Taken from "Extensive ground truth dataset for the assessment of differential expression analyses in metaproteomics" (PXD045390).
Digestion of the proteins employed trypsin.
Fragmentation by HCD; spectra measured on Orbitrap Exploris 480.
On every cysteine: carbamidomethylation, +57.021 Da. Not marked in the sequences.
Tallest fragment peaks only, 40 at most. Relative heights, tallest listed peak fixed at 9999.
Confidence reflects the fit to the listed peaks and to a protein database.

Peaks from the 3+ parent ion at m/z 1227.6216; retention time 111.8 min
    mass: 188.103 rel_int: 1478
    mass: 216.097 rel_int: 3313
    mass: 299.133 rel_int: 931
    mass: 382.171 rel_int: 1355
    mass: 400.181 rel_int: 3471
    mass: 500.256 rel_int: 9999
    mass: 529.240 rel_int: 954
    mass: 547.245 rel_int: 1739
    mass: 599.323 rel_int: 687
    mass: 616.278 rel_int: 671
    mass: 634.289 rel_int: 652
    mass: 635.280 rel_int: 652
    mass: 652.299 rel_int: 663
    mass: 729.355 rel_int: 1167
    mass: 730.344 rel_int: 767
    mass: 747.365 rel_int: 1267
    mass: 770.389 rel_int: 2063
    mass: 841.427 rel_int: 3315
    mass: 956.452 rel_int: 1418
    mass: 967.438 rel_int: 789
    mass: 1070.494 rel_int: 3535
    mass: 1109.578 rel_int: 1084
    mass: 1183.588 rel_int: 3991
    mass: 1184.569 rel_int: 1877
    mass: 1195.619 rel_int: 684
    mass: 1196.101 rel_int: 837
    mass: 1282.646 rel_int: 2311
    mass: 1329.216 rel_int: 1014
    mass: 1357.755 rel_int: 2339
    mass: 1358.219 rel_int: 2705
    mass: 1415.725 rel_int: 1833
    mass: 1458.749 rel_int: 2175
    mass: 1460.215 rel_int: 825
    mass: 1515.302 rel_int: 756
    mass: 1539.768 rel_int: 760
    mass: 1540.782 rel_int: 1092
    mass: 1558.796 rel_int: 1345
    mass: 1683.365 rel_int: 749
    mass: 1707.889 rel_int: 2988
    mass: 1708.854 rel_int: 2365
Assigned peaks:
* 500.256 = y4
* 1183.588 = y11
* 1070.494 = y10
* 400.181 = b4-H2O
* 841.427 = y8
* 216.097 = b2
* 1707.889 = y17
* 1282.646 = y12
* 1458.749 = y30²⁺
* 770.389 = y7
* 547.245 = b5-H2O
* 188.103 = a2
* 956.452 = y9
* 1558.796 = y32²⁺
* 747.365 = b7-H2O
* 1540.782 = y15 13C
* 1109.578 = y22²⁺
* 1329.216 = y27²⁺
* 299.133 = b3-H2O
* 967.438 = b9
* 1539.768 = y15
* 1515.302 = y31²⁺
* 599.323 = y5
* 1195.619 = y24²⁺
* 652.299 = b6
* 634.289 = b6-H2O
First choice: NTTTFSLSDGPGLTAPIKGDPAGSLVINDAGNVPNNR (confidence 0.99)
Calculated mass: 3679.8442 Da
Explained intensity: 74%
From protein: Protein RhiA (rhiA, Q03313)
Order taken from the database: N1-T2, T3-F5, S8-D9, P11-L13, T14-A15, P16-D20, P21-A22, G23-L25, G31-N32, P34-R37